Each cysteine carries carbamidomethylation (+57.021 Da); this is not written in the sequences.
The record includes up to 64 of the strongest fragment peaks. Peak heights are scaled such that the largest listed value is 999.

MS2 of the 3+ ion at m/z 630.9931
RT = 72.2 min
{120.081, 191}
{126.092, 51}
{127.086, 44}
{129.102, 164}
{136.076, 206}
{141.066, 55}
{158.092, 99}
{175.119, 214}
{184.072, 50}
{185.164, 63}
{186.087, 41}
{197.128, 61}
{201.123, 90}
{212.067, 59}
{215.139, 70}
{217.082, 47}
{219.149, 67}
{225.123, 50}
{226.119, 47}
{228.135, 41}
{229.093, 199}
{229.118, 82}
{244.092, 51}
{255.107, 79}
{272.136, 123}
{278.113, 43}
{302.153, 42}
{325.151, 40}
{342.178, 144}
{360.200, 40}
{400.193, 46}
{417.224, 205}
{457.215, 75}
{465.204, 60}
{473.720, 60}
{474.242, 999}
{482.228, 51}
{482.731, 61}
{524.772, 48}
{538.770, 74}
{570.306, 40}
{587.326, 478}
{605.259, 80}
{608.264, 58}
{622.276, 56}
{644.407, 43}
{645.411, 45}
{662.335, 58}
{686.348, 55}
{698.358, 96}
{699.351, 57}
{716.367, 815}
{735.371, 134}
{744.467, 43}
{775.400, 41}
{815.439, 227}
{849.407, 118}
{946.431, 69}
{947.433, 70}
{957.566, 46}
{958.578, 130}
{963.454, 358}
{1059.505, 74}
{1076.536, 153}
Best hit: NNLKTDYNLVELGGANR (confidence 99%)
Chemical formula: C80H131N25O28
Mass error: -1.1 ppm
Intensity explained: 75%
Bond coverage: 12 of 16
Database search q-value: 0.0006
Neutral mass: 1889.957 Da
Fragment ions: 474.242 (y5); 716.367 (y7); 587.326 (y6); 963.454 (b8); 815.439 (y8); 175.119 (y1); 136.076 (immonium Y); 417.224 (y4); 229.093 (b2); 1076.536 (b9); 342.178 (b3); 272.136 (y2-NH3); 849.407 (b7); 158.092 (y1-NH3); 698.358 (y7-H2O); 201.123 (int VE-CO); 229.118 (int VE); 457.215 (y5-NH3); 1059.505 (b9-NH3); 538.770 (b9^2); 947.433 (b8-NH3 isotope); 946.431 (b8-NH3); 482.731 (b8^2 isotope); 473.720 (b8-NH3^2); 212.067 (b2-NH3); 699.351 (y7-NH3); 686.348 (b6); 482.228 (b8^2); 217.082 (int TD); 400.193 (y4-NH3); 278.113 (int YN); 775.400 (y14^2); 228.135 (int NL); 186.087 (int AN); 360.200 (y3); 570.306 (y6-NH3); 325.151 (b3-NH3)

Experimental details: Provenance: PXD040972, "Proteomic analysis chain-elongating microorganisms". The sample: organism: Clostridium kluyveri-dominated enrichment culture; material: cell pellet; medium: mineral medium. The digest was prepared with trypsin. Mass spectrometer: Q Exactive. Fragmentation method: HCD.